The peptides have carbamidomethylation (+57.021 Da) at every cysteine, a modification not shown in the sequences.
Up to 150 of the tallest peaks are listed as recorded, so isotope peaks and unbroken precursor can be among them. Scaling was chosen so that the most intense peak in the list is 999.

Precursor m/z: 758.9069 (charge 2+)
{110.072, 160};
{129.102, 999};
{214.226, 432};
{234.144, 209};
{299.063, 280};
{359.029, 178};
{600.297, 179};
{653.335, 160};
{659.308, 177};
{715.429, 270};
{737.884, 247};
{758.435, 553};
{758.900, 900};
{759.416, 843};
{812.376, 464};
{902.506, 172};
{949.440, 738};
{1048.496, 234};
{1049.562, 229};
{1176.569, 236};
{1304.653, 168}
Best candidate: VLKQVHPDTGVSSK and a sodium ion in place of a proton (+21.982 Da), position not fixed by the fragments
Confidence in the match: 0.40
Alternative assignments: something else (0.60)
What each peak is: 234.144 y2; 812.376 y8; 949.440 y9; 1048.496 y10; 1176.569 y11; 1304.653 y12; 129.102 y1-18; 110.072 Imm-H

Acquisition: Sample species: Dreissena polymorpha. Proteins were proteolysed with trypsin. Instrument = Q Exactive HF.